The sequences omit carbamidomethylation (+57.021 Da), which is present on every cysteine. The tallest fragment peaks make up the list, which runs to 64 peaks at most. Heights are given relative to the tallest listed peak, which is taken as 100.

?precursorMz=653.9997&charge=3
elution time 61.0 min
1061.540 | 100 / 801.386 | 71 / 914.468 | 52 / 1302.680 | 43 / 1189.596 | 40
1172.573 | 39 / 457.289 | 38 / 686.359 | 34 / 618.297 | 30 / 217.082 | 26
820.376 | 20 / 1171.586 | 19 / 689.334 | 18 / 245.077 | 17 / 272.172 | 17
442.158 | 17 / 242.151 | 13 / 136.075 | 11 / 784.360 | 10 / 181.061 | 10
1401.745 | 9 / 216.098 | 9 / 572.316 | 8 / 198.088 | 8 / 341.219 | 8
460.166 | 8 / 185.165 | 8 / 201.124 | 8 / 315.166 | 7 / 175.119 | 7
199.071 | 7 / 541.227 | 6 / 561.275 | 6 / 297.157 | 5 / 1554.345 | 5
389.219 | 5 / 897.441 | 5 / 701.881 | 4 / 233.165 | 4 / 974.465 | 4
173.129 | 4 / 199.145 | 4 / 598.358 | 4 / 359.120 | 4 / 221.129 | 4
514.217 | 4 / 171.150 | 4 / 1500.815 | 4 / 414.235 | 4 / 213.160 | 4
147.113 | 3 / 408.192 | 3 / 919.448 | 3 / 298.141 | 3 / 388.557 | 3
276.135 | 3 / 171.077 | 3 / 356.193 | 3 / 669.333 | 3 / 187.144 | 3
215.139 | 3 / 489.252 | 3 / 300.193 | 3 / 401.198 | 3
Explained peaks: y1 175.119 | y2 272.172 | y4 457.289 | y5 572.316 | y6 686.359 | y7 801.386 | y7++ 401.198 | y8 914.468 | y9 1061.540 | y10 1189.596 | y11 1302.680 | y12 1401.745 | y13 1500.815 | b2 245.077 | b3 359.120 | b4 460.166 | y6-NH3 669.333 | y7-NH3 784.360 | y8-NH3 897.441 | y10-H2O 1171.586 | y10-NH3 1172.573 | b4-H2O 442.158 | b5-H2O 541.227 | a2 217.082 | int(VV-CO) 171.150 | int(TV-CO) 173.129 | int(VL-CO) 185.165 | int(NT-H2O) 198.088 | int(VV) 199.145 | int(TV) 201.124 | int(VL) 213.160 | int(NT) 216.098 | int(LQ) 242.151 | int(QF) 276.135 | int(NTV-H2O) 297.157 | int(TVV) 300.193 | int(NTV) 315.166 | int(VLQ) 341.219 | int(LQF) 389.219 | int(NTVV) 414.235
Putative peptide: DENTVVLQFIDNN[Deamidated]GKPR
Match probability: 0.99
Modifications: deamidation on N13
Elemental formula: C84H134N24O30
Theoretical neutral mass: 1958.9698 Da
Precursor error: +3.8 ppm
Explained intensity: 81%
Backbone bonds with an ion: 14 of 16
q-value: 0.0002
Observed mass: 1958.977 Da
Residues the ladder does not order: D1-E2, G14-K15

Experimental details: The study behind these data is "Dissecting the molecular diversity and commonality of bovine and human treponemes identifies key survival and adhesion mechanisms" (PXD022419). Conditions of this sample: organism: Treponema phagedenis; material: cell pellet. The proteins underwent trypsin digestion. Instrument of acquisition: Q Exactive.